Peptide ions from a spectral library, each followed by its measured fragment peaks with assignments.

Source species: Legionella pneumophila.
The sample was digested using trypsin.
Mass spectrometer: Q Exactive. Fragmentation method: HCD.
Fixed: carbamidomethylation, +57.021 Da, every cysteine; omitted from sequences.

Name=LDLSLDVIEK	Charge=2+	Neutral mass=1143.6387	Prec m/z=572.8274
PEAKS
101.836 ... 20; 110.072 ... 38; 120.081 ... 27; 129.103 ... 112 y_1-H2O; 130.087 ... 80 y_1-NH3
136.076 ... 26; 147.113 ... 146 y_1; 155.118 ... 25; 157.134 ... 108; 173.129 ... 115
183.113 ... 374; 187.108 ... 42 internal-DV-CO; 187.144 ... 37; 201.124 ... 775 a_2; 213.160 ... 30 internal-VI
215.103 ... 47 internal-DV; 215.139 ... 26 internal-IE-CO; 229.118 ... 895 b_2; 240.134 ... 43; 243.134 ... 53 internal-IE
258.145 ... 126 y_2-H2O; 276.156 ... 190 y_2; 296.197 ... 70; 298.140 ... 53 internal-DLS-H2O; 302.365 ... 219
316.151 ... 189 internal-DLS; 328.187 ... 114 internal-LDV; 342.203 ... 77 b_3; 383.229 ... 60; 387.224 ... 47
389.239 ... 322 y_3; 393.213 ... 34; 397.208 ... 51; 411.224 ... 120 b_4-H2O; 413.276 ... 28
415.219 ... 213 internal-SLDV; 429.235 ... 151 b_4; 441.271 ... 31 internal-LDVI; 457.230 ... 45 internal-DVIE; 488.308 ... 230 y_4
500.309 ... 63; 510.292 ... 95; 526.251 ... 39; 528.303 ... 172; 542.318 ... 30 b_5
544.262 ... 62; 570.314 ... 25; 603.335 ... 318 y_5; 623.377 ... 16; 625.320 ... 47
639.336 ... 31 b_6-H2O; 641.388 ... 26; 643.329 ... 61; 657.346 ... 59 b_6; 704.884 ... 23
716.420 ... 491 y_6; 770.432 ... 15; 785.441 ... 37 y_7-H2O; 803.452 ... 1000 y_7; 813.437 ... 24
898.525 ... 33 y_8-H2O; 916.536 ... 672 y_8; 1013.551 ... 30 y_9-H2O; 1031.563 ... 435 y_9
Confidence: high

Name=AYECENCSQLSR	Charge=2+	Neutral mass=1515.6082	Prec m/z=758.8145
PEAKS
102.055 ... 62 immonium E; 129.066 ... 74; 129.102 ... 20; 133.043 ... 90 immonium C(cam); 136.073 ... 18
136.076 ... 500 immonium Y; 147.077 ... 62; 167.056 ... 18; 173.129 ... 24; 175.115 ... 15
175.119 ... 193 y_1; 199.072 ... 41; 207.109 ... 21; 207.113 ... 1000 a_2; 207.119 ... 23
216.098 ... 15 internal-SQ; 217.118 ... 13; 231.098 ... 16; 235.108 ... 553 b_2; 244.075 ... 61
244.093 ... 20 internal-EN; 262.086 ... 51 internal-EC-CO; 262.151 ... 417 y_2; 265.118 ... 54 internal-YE-CO; 272.070 ... 139 internal-EC-H2O
290.080 ... 151 internal-EC; 293.113 ... 66 internal-YE; 299.062 ... 45; 302.362 ... 284; 310.103 ... 19
316.150 ... 23; 355.070 ... 13; 358.161 ... 53; 359.029 ... 18; 364.150 ... 105 b_3
375.235 ... 259 y_3; 381.176 ... 29; 401.113 ... 39 internal-ECE-H2O; 404.123 ... 22 internal-CEN; 415.037 ... 14
419.122 ... 18 internal-ECE; 433.172 ... 41; 503.294 ... 151 y_4; 515.156 ... 18; 533.167 ... 15 internal-ECEN
564.155 ... 18 internal-CENC; 573.299 ... 17 y_5-NH3; 574.176 ... 14; 577.742 ... 39; 590.326 ... 348 y_5
643.359 ... 40; 675.187 ... 63; 706.076 ... 16; 750.357 ... 296 y_6; 847.375 ... 41 y_7-NH3
864.400 ... 493 y_7; 864.448 ... 17; 975.431 ... 55 y_8-H2O; 976.420 ... 23 y_8-NH3; 993.443 ... 387 y_8
1136.449 ... 65 y_9-NH3; 1153.474 ... 551 y_9; 1264.507 ... 78 y_10-H2O; 1282.516 ... 287 y_10
Confidence: high